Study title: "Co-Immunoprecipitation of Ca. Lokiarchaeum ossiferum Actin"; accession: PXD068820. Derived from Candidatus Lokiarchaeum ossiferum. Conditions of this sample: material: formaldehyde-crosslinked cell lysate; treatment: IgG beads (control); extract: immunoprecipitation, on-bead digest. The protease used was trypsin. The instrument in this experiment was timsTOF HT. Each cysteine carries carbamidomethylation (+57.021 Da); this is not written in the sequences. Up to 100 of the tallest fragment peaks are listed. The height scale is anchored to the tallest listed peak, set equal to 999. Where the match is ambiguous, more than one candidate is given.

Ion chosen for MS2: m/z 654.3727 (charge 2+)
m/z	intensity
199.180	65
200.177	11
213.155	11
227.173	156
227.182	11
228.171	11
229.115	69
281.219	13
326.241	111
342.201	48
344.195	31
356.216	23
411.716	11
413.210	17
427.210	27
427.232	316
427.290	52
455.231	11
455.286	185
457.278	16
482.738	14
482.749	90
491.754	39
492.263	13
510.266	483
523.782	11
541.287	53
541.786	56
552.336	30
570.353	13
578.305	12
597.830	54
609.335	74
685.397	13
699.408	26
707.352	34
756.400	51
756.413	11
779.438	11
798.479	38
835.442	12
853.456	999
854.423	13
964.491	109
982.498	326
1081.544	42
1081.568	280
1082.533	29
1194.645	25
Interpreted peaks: 199.18: a2, 227.17: b2, 326.24: b3, 342.20: internal LVE, 344.20: internal PFV, 413.21: y3, 427.23: y7++, 427.29: a4, 455.29: b4, 482.75: y8-H2O++, 491.75: y8++, 492.26: y4-H2O, 510.27: y4, 541.29: y9++, 541.79: y9++ isotope, 552.34: b5, 578.31: internal PFVPH, 597.83: y10++, 609.34: y5, 699.41: b6, 707.35: internal PFVPHE, 756.40: y6, 798.48: b7, 835.44: y7-H2O, 853.46: y7, 964.49: y8-H2O, 982.50: y8, 1081.57: y9, 1194.65: y10
Matches:
1. LLVEPFVPHEK | 0.99
Modifications: none
Calculated mass: 1306.7285 Da
Mass error: +1.8 ppm
Bond coverage: 8 of 10
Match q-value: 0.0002
Measured neutral mass: 1306.731 Da
Stretches of unproven order: H9-K11